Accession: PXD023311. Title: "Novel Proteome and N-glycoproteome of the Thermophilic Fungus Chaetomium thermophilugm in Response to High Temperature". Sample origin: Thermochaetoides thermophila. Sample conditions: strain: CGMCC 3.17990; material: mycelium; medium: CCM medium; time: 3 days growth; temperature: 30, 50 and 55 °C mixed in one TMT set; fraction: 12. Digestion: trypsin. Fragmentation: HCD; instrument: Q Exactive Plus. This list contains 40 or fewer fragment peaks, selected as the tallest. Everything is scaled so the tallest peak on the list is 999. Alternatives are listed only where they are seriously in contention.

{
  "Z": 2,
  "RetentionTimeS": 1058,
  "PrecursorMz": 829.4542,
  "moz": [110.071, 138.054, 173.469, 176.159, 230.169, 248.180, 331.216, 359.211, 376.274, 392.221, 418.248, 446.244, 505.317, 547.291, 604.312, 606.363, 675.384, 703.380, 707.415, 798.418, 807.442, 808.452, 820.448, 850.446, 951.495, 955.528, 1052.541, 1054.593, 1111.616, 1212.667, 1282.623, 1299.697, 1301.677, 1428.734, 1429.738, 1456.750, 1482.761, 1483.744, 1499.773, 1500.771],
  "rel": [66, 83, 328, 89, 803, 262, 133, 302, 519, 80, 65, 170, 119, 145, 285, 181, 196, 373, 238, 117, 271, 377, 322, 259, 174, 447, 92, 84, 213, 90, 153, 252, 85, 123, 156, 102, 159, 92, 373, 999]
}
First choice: (tmt)-ESTGVFTTTEK(tmt)
Est. probability: 99%
Other candidates: nothing close
PTMs: a TMT 6/10/11-plex tag on the N-terminus and a TMT 6/10/11-plex tag on K11; Molecular formula: C67[13C]8H122N14[15N]2O25; Calculated monoisotopic mass: 1656.8976 Da; Error: -2.3 ppm; Explained intensity: 64%; Organism: Chaetomium thermophilum; Measured neutral mass: 1656.894 Da; Peptide ends: one end was not made by the enzyme
Peaks accounted for: intact tag at 230.169 | a1 at 331.216 | b1 at 359.211 | y1 at 376.274 | a2 at 418.248 | b2 at 446.244 | y2 at 505.317 | b3 at 547.291 | b4 at 604.312 | y3 at 606.363 | a5 at 675.384 | b5 at 703.380 | y4 at 707.415 | y5 at 808.452 | p-18(2+) at 820.448 | b6 at 850.446 | b7 at 951.495 | y6 at 955.528 | b8 at 1052.541 | y7 at 1054.593 | y8 at 1111.616 | y9 at 1212.667 | b10 at 1282.623 | y10 at 1299.697